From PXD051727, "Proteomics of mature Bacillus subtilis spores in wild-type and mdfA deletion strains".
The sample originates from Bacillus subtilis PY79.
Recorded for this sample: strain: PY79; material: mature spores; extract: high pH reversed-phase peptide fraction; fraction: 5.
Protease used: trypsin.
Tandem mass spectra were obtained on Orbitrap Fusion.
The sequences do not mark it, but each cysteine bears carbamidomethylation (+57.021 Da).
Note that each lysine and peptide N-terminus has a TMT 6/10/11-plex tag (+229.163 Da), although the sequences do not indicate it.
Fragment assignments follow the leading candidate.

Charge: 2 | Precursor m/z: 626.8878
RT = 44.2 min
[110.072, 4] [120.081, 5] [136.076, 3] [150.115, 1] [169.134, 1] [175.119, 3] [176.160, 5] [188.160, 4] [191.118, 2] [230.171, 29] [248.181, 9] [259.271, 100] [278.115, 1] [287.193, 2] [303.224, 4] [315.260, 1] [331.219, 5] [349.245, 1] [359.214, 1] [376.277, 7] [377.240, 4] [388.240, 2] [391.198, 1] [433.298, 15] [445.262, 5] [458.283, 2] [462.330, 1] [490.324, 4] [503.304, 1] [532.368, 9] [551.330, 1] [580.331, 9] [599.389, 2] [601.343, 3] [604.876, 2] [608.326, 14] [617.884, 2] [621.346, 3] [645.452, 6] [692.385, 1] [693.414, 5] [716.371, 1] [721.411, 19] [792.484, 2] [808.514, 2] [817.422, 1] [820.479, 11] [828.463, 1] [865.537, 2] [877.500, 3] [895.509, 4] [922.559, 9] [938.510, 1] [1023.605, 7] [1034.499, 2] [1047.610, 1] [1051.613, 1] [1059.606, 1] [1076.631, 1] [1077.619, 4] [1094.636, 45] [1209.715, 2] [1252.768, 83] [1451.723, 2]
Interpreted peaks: 376.277 y1 +K | 433.298 y2 +G | 532.368 y3 +V | 645.452 y4 +L | 808.514 y5 +Y | 865.537 y6 +G | 922.559 y7 +G | 331.219 b1 +T | 388.240 b2 +G | 445.262 b3 +G | 608.326 b4 +Y | 721.411 b5 +L | 820.479 b6 +V | 877.500 b7 +G | 303.224 a1 | 580.331 a4 | 693.414 a5 | 792.484 a6 | 617.884 parent-H2O 2+ | 1252.768 parent | 278.115 internal GGY | 391.198 internal GGYL | 136.076 Y immonium | 230.171 whole tag
Candidate peptides:
1. TGGYLVGK - 99%
Modifications: only the fixed ones | Theoretical neutral mass: 1251.7593 Da | Error: +1.4 ppm | Explained intensity: 51% | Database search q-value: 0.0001 | Protein match: Uncharacterized protein YnbB (ynbB, P94479) | Species: Bacillus subtilis | Order not shown by the fragments: none